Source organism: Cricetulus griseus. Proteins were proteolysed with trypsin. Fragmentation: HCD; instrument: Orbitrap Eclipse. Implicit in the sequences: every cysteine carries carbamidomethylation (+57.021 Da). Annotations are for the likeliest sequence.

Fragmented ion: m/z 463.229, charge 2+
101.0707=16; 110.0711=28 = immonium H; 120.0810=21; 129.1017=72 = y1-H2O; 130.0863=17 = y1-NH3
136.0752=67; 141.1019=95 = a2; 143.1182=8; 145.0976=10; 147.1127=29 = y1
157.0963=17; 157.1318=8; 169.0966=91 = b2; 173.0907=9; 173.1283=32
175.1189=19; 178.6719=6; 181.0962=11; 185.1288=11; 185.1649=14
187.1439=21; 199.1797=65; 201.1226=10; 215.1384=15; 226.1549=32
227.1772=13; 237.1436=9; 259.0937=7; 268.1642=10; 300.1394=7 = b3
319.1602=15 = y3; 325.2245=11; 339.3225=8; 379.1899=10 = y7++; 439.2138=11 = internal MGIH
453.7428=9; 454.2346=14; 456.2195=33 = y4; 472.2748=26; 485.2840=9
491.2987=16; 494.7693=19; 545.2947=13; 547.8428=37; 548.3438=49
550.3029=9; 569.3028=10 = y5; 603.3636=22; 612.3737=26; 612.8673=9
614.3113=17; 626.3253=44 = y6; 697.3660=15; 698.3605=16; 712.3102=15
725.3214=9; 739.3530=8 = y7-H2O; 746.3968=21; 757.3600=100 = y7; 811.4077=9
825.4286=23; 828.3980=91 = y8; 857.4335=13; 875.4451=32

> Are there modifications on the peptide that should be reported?
None to report.

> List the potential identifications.
PAMGIHGDK, 99%

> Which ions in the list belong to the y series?
y1, y3, y4, y5, y6, y7 and y8.

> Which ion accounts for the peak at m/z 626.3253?
The peak at m/z 626.3253 is assigned to y6, which represents the last 6 residues (GIHGDK), charge 1+.

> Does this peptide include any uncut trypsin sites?
Missed cleavages: none.

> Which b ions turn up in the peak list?
b2 and b3.